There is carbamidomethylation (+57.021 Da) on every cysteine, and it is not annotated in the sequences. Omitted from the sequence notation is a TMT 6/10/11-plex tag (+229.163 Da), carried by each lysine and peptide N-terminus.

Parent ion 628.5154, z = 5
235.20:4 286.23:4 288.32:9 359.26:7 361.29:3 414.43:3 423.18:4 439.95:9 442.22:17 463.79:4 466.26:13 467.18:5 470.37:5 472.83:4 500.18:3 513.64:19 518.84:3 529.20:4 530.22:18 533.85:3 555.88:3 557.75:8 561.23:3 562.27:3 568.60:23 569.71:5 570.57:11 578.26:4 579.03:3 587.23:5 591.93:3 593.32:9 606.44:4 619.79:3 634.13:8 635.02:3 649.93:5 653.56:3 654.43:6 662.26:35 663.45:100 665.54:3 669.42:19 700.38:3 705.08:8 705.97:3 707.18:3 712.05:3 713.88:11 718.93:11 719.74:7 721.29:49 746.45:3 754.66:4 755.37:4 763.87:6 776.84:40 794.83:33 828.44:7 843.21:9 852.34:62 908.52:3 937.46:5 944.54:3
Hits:
  VHPWEFLQGIDFDGSDICHRPDLR | very high, 99%
Theoretical neutral mass: 3137.5344 Da
Mass error: +2.0 ppm
Intensity explained: 64%
Cleavages seen: 10 of 23
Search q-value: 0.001
Protein match: Alpha-galactosidase (PAPYR_53, A0ABQ8V192)
Position in protein: 151-174
Species: Paratrimastix pyriformis
Precursor neutral mass: 3137.541 Da
Order not fixed by the main ion series: V1-H2, P3-E5, L7-G9, G14-R20, P21-D22, L23-R24
Assignments: y2 = 288.32, y4 = 500.18, y11++ = 663.45, y12++ = 721.29, y13++ = 794.83, y13+++ = 530.22, y14++ = 852.34, y14+++ = 568.60, y15++ = 908.52, b2 = 466.26, b5++ = 439.95, b6++ = 513.64, b9++ = 662.26, b10++ = 718.93, b11++ = 776.84, y14-H2O++ or y14-NH3++ = 843.21, b2 13C = 467.18

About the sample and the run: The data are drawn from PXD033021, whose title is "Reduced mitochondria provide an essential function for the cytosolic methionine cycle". The sample material stems from Paratrimastix pyriformis. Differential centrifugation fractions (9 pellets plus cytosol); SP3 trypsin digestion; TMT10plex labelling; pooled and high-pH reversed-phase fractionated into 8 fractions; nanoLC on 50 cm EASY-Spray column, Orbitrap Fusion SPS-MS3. The sample: material: cells; tmt channels: differential centrifugation subcellular fractions (LOPIT). enzyme=trypsin. Setup: Orbitrap Fusion, CID. Expect fragment mass errors of up to 0.5 m/z.